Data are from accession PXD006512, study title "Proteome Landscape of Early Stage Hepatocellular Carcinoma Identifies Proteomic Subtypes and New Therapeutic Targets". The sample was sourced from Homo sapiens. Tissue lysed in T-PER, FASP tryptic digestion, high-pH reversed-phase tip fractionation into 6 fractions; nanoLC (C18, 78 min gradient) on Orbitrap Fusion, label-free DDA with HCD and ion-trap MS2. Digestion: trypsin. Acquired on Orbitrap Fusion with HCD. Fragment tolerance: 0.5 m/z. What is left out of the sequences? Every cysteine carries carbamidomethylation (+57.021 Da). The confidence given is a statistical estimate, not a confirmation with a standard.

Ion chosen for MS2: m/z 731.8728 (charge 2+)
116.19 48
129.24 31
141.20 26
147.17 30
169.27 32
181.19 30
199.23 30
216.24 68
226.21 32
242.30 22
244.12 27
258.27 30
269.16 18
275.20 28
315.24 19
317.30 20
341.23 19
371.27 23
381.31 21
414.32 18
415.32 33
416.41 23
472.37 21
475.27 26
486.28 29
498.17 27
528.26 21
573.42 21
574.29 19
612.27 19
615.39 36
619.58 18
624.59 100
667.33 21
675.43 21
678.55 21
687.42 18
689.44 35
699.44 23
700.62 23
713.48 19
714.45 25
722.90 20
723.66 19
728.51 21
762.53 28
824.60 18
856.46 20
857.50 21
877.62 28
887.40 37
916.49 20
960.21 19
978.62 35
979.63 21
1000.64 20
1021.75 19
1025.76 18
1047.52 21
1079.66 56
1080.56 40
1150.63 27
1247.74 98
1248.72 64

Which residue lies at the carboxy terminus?
Lysine [K].

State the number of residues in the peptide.
Residue count: 14.

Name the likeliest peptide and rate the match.
SQPATTDSTVTVQK, 99%

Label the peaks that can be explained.
129.24 [y1-H2O], 147.17 [y1], 199.23 [b2-NH3], 216.24 [b2], 258.27 [y2-NH3], 275.20 [y2], 475.27 [y4], 624.59 [y12²⁺], 675.43 [y6], 722.90 [precursor-H2O²⁺], 762.53 [y7], 877.62 [y8], 978.62 [y9], 979.63 [y9 13C], 1079.66 [y10], 1080.56 [y10 13C], 1150.63 [y11], 1247.74 [y12], 1248.72 [y12 13C]

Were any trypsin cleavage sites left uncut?
No missed cleavages.

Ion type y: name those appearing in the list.
y1, y2, y4, y6, y7, y8, y9, y10, y11 and y12.